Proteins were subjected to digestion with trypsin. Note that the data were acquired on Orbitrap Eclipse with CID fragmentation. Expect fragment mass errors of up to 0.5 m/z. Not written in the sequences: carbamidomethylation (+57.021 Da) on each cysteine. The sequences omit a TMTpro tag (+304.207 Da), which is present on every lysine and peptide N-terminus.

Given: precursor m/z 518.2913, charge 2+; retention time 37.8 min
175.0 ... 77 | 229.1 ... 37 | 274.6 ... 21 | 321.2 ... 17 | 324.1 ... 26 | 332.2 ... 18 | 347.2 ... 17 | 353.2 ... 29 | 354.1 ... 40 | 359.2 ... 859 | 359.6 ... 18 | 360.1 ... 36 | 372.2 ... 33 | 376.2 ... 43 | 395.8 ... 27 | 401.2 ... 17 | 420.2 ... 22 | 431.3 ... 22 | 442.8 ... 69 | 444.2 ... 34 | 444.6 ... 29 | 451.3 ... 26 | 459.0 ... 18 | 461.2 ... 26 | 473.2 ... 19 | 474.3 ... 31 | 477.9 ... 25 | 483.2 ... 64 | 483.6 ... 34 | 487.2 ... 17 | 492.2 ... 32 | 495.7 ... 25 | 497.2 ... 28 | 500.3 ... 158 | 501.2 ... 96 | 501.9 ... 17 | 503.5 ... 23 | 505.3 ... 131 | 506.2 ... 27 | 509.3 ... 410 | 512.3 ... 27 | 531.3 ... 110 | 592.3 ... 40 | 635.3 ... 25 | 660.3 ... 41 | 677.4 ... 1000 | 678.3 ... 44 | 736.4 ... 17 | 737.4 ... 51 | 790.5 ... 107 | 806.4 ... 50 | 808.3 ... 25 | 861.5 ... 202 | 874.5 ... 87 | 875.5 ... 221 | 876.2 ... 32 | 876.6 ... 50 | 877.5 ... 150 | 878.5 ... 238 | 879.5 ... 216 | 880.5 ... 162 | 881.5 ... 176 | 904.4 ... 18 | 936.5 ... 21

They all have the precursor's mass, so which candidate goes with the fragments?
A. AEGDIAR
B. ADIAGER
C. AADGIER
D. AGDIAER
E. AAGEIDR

Answer: A (AEGDIAR). b and y ions matched: 10 for A, 4 for B, 5 for C, 4 for D and 4 for E.

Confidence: very strong, 99%
Peak assignments:
| m/z | ion |
|---|---|
| 677.4 | b4 |
| 359.2 | y3 |
| 509.3 | prec-H2O++ |
| 861.5 | b6 |
| 505.3 | b2 |
| 531.3 | y5 |
| 790.5 | b5 |
| 175.0 | y1 |
| 678.3 | b4 isotope |
| 376.2 | b1 |
| 660.3 | y6 |
| 474.3 | y4 |
| 506.2 | b2 isotope |